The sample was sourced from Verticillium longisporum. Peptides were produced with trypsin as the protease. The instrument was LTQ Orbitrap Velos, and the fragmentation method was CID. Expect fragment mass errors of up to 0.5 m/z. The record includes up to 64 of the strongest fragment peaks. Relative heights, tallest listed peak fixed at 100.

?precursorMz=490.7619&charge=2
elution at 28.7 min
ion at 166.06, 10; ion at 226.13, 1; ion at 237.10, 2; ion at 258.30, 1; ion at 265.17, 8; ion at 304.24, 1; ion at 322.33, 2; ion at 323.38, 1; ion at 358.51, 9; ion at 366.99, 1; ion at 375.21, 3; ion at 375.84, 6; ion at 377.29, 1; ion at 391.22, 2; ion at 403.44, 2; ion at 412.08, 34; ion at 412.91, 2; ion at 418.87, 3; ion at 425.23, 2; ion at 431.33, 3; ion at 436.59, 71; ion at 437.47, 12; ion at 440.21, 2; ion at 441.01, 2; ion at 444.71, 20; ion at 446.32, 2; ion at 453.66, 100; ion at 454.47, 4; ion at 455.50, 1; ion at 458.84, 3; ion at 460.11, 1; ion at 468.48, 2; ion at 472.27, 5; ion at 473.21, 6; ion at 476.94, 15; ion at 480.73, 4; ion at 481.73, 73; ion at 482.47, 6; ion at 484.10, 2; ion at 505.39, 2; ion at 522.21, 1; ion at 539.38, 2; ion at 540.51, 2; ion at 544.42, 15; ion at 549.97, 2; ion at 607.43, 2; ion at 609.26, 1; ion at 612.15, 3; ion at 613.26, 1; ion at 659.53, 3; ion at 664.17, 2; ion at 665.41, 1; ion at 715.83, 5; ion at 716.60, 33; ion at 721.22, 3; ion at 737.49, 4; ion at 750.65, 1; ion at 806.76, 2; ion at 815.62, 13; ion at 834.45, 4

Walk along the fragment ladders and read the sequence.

The uncharged mass of the precursor at m/z 490.7619 (2+) is 979.509 Da.

The y ladder begins at 19.018 (water plus a proton) and is read from the C-terminus:
y? 431.33: +412.31 = unidentified residues
y? 544.42: +113.09 = L/I
y? 659.53: +115.11 = D
y? 716.60: +57.07 = G
y? 815.62: +99.02 = V
Taking the last y ion from MH+ leaves 164.90 = unidentified residues

b series read N-terminus first; origin at a proton (1.007):
b? 166.06: +165.05 = unidentified residues
b? 265.17: +99.11 = V
b? 322.33: +57.16 = G
b? 834.45: +512.12 = unidentified residues
Remaining mass between the last b ion and MH+ - H2O: 128.06 = K/Q

Joining the ladders at b 834.45 and y 431.33: 284.26 = a gap that may be F + H, or H + M(+15.99), or K/Q + R (this step gives no order)

These steps get as far as [165.05 Da]VGDL[284.26 Da](K/Q), leaving the gaps open. L is written for L/I.

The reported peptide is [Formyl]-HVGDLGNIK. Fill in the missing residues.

[Formyl]-H accounts for the 165.05 gap (calc. 165.054).
GNI accounts for the 284.26 gap (calc. 284.148).
The peptide's calculated mass is 979.509 Da.

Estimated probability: 85%
Peak annotations: y(4) 431.33, y(5) +L 544.42, y(6) +D 659.53, y(7) +G 716.60, y(8) +V 815.62, b(1) +[Formyl]-H 166.06, b(2) +V 265.17, b(3) +G 322.33, b(8) 834.45, precursor-H2O²⁺ 481.73